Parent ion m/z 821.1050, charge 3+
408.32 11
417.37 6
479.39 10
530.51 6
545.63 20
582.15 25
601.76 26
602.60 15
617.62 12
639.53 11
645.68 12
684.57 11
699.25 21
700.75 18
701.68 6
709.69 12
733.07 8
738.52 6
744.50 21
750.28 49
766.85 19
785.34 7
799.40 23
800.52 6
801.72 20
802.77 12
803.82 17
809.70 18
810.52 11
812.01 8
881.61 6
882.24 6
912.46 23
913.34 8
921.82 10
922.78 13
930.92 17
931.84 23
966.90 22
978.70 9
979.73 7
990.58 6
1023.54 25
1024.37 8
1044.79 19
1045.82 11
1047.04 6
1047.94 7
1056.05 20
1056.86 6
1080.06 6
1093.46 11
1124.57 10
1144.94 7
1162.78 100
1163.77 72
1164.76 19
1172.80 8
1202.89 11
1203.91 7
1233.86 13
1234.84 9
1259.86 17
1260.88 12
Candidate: TLHMRPPANALSQNETVAILER [0.99]
Molecular formula: C105H177N33O33S
Calculated mass: 2460.2907 Da
Precursor error: +1.0 ppm
Cleavages seen: 13 of 21
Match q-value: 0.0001
Measured neutral mass: 2460.293 Da
Identified fragments: 601.76 [y5] | 912.46 [y17++] | 966.90 [b18++] | 801.72 [y7] | 1056.05 [y19++] | 545.63 [b10++] | 766.85 [b14++] | 1044.79 [y9] | 700.75 [y6] | 1259.86 [y11] | 930.92 [y8] | 645.68 [b12++] | 1260.88 [y11 13C] | 709.69 [b13++] | 802.77 [y7 13C] | 639.53 [b5] | 1045.82 [y9 13C] | 1202.89 [b11] | 1124.57 [y20++] | 1172.80 [y10] | 1203.91 [b11 13C] | 701.68 [y6 13C] | 530.51 [y4] | 881.61 [b16++] | 1080.06 [b20++]

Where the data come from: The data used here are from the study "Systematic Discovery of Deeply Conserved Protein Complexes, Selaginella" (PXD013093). Source organism: Selaginella moellendorffii. Recorded for this sample: run type: fraction series; material: green tissue; extract: native protein extract, size exclusion chromatography; fraction: SEC fraction 26. The enzyme used for digestion was trypsin. Instrument of acquisition: Orbitrap Fusion Lumos. The fragment scans are low resolution (about ±0.5 m/z).